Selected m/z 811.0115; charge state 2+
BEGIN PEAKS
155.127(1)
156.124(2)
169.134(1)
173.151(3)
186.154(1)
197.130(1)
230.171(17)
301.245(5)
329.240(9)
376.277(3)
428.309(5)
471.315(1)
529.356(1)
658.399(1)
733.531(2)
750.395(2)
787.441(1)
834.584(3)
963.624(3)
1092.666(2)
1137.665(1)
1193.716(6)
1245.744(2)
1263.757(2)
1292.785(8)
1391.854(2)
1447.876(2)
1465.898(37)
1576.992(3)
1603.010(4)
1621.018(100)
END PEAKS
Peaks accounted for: 1621.018 -> parent, 230.171 -> intact tag, 329.240 -> b1, 1292.785 -> y7, 1193.716 -> y6, 301.245 -> a1, 428.309 -> b2, 376.277 -> y1, 834.584 -> y3, 963.624 -> y4, 1092.666 -> y5, 1245.744 -> b7, 733.531 -> y2, 658.399 -> b4, 787.441 -> b5, 529.356 -> b3
Candidate: (+229.16)-VVTEETK(+229.16)K(+229.16)
Conf.: 0.99
Also possible: n/a
Mods: a TMT 6/10/11-plex tag on the N-terminus, a TMT 6/10/11-plex tag on K7 and a TMT 6/10/11-plex tag on K8 | Matched intensity: 72% | Bonds covered: 7 of 7 | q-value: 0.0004 | Protein: Ketol-acid reductoisomerase (NADP(+)) (ilvC, Q0KCU2) | Taxon: Cupriavidus necator | Residues whose order the peaks leave open: none

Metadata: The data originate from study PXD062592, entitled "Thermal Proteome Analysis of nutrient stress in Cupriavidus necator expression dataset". The sample derives from Cupriavidus necator H16. Sample details: strain: H16; material: cells. Cleavage enzyme: trypsin. The peptides were measured on Q Exactive. Processing: isotope clusters collapsed and converted to charge 1; other peaks left as measured.